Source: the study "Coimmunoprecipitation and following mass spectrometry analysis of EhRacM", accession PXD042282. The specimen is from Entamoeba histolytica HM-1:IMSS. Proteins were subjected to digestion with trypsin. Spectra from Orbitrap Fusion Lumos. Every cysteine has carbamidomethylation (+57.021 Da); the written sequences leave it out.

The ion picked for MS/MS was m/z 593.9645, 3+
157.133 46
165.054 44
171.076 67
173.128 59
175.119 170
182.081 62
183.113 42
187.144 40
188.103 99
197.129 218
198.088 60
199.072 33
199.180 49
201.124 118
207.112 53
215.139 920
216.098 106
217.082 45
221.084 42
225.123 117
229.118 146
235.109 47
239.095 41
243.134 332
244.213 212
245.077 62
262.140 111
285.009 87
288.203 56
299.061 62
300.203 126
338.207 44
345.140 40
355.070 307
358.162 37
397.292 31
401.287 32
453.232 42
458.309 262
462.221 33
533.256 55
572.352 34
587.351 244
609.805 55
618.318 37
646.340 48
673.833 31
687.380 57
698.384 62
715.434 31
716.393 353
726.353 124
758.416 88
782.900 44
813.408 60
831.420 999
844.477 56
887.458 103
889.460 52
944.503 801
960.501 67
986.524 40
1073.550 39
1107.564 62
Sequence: NTLSEQFADKIAAEDK [90%]
Modified residues: none
Chemical formula: C76H122N20O29
Theoretical neutral mass: 1778.8687 Da
Mass error: +1.7 ppm
Share of listed intensity explained: 13%
Backbone bonds with an ion: 10 of 15
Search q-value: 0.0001
Species: Entamoeba histolytica
Observed mass: 1778.872 Da
Residues whose order the peaks leave open: N1-T2, S4-E5, D9-K10, A13-E14, D15-K16
Identified fragments:
y2 262.140
y4 462.221
y5 533.256
y6 646.340
y8 889.460
y9 960.501
y10 1107.564
y11^2+ 618.318
y13^2+ 726.353
y14^2+ 782.900
b2 216.098
y11-NH3^2+ 609.805
y12-H2O^2+ 673.833
b2-H2O 198.088
b2-NH3 199.072
a2 188.103
Likely interfering peptide: EIIDEEGLIR (2+), giving y1 175.119, b2 243.134, y2 288.203, y3 401.287, y4 458.309, y5 587.351, y6 716.393, y7 831.420, y8 944.503